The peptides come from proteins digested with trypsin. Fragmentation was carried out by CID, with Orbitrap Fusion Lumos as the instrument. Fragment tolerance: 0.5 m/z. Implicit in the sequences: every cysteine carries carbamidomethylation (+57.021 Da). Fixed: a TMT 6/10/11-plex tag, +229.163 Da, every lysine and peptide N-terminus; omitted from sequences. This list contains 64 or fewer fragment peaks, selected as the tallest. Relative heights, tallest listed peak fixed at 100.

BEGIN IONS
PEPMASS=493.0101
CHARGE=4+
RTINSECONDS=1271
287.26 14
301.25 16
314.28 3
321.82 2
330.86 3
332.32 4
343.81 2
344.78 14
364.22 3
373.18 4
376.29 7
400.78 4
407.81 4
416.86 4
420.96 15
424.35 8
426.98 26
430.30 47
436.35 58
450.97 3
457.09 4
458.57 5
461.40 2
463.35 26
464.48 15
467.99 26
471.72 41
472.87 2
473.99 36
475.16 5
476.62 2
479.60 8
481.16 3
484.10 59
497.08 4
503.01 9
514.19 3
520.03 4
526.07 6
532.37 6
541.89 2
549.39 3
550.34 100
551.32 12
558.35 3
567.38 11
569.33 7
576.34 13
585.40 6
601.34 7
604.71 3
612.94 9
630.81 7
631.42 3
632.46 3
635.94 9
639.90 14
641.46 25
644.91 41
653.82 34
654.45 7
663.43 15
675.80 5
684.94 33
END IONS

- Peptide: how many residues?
  The peptide is 14 residues long.

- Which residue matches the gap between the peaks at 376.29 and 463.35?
  Between the peaks lies a gap of 87.06, matching serine (S), for which the residue mass is 87.03.

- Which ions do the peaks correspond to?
  - b3++, 301.25
- b4++, 344.78
- y1, 376.29
- a2 or b10+++, 436.35
- y2, 463.35
- b11+++, 473.99
- y3, 550.34
- y3 isotope, 551.32
- b9-H2O++, 576.34
- b3, 601.34
- y9++, 612.94
- y10++, 641.46
- b10-H2O++, 644.91
- b10++, 653.82
- y4, 663.43
- y11++, 684.94

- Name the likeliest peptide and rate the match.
  FSHSGSYSSHISSK
Conf.: 99%